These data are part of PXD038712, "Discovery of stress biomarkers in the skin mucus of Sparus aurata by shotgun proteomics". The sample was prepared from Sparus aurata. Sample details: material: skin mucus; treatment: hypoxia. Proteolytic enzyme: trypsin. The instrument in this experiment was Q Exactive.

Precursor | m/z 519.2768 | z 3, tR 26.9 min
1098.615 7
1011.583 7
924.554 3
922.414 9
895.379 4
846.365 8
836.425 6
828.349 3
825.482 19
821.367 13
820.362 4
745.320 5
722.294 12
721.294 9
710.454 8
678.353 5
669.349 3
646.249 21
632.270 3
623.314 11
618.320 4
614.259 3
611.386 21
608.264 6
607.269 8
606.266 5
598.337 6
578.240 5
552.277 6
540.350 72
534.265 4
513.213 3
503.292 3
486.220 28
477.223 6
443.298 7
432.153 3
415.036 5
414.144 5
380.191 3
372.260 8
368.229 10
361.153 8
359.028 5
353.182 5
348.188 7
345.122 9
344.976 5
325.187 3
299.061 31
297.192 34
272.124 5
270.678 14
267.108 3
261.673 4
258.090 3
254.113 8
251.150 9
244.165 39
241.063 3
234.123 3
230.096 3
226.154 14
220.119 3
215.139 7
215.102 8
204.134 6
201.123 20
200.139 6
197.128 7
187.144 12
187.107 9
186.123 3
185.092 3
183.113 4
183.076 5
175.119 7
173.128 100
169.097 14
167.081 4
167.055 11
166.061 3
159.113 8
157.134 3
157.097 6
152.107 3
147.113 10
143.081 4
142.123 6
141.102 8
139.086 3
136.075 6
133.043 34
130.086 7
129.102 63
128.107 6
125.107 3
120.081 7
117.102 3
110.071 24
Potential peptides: {"TVC[+57.0215]PSSVDVAPAKPK": "very strong"}
Modified residues: carbamidomethylation on C3 | Error: +0.6 ppm | Source protein: Calpastatin (cast, A0A671UB59) | Organism: Sparus aurata | Order not fixed by the main ion series: T1-V2
Annotation: 173.128 [a2+]; 540.350 [y5+]; 129.102 [y1-H2O+]; 244.165 [y2+]; 297.192 [internal PAK]; 133.043 [imm C(cam)]; 486.220 [internal PSSVD]; 611.386 [y6+]; 201.123 [b2+]; 825.482 [y8+]; 270.678 [y5++]; 226.154 [y2-H2O+]; 147.113 [y1+]; 368.229 [internal APAK]; 345.122 [internal C[+57.0215]PS]; 846.365 [b8+]; 254.113 [internal PSS-H2O]; 710.454 [y7+]; 372.260 [y3+]; 361.153 [b3+]; 1098.615 [y11+]; 1011.583 [y10+]; 130.086 [y1-NH3+]; 443.298 [y4+]; 598.337 [y12++]; 678.353 [y13++]; 272.124 [internal PSS]; 183.113 [b2-H2O+]; 614.259 [b6-H2O+]; 924.554 [y9+]; 632.270 [b6+]; 828.349 [b8-H2O+]; 432.153 [internal C[+57.0215]PSS]; 669.349 [y13-H2O++]
Likely also present: LHETAAM[+15.9949]AAQHSMVDDGSGK (4+, m/z 518.74): 204.134 [y2+]; 251.150 [b2+]; 348.188 [y4+]; 380.191 [b3+]; 552.277 [b5+]; 578.240 [y6+]; 623.314 [b6+]; 895.379 [y9+]